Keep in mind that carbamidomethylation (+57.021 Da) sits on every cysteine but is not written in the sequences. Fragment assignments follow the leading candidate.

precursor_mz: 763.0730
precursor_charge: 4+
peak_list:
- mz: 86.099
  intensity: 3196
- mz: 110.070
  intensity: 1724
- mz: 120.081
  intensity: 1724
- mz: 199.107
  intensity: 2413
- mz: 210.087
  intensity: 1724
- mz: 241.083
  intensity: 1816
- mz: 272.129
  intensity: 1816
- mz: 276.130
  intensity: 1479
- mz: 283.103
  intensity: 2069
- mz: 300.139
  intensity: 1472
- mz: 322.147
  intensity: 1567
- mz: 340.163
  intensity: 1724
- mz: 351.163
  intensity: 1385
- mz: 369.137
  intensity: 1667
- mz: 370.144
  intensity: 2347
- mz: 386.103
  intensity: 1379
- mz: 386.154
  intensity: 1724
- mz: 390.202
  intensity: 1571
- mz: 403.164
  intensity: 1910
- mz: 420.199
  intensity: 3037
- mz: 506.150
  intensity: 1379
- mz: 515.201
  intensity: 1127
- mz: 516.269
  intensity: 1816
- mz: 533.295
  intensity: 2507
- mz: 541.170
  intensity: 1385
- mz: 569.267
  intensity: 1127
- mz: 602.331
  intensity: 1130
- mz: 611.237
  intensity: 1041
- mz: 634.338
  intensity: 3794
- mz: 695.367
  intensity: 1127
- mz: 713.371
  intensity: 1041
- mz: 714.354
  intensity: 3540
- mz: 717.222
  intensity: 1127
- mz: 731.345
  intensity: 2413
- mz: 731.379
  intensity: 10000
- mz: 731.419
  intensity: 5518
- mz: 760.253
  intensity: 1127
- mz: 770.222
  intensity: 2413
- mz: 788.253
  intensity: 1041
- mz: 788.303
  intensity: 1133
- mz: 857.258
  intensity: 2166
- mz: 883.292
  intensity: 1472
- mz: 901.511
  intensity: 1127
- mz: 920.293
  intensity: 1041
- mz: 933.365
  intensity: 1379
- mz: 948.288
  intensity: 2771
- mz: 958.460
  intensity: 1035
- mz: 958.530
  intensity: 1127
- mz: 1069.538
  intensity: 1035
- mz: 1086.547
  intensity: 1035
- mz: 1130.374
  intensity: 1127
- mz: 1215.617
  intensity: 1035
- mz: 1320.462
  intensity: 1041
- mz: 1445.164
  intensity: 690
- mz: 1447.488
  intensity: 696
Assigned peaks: {"420.199": "y3", "533.295": "y4", "634.338": "y5", "731.379": "y6", "901.511": "y8", "958.530": "y9", "1215.617": "y11", "717.222": "b6", "788.253": "b7", "948.288": "b8", "1447.488": "b13", "516.269": "y4-NH3", "713.371": "y6-H2O", "714.354": "y6-NH3", "1069.538": "y10-NH3", "770.222": "b7-H2O", "1130.374": "b10-H2O", "760.253": "a7", "920.293": "a8", "86.099": "L/I immonium", "110.070": "H immonium"}
ID: SCGHCDACISGNQINCEQGAVPTIMNR
Posterior probability: 0.90
Modified residues: only the fixed ones
Calculated monoisotopic mass: 3048.2729 Da
Precursor mass error: -3.3 ppm
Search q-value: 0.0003
Protein match: Aldehyde reductase Ahr (ahr, P27250)
Residues: 95-121
Observed mass: 3048.263 Da
Order taken from the database: S1-D6, I9-Q13, I14-C16, E17-Q18, A20-V21, M25-R27

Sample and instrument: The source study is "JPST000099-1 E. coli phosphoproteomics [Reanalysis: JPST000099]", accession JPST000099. Source organism: Escherichia coli. The sample: extract: phosphopeptide enrichment. Cleaved with trypsin. The experiment used TripleTOF 5600 as its mass spectrometer.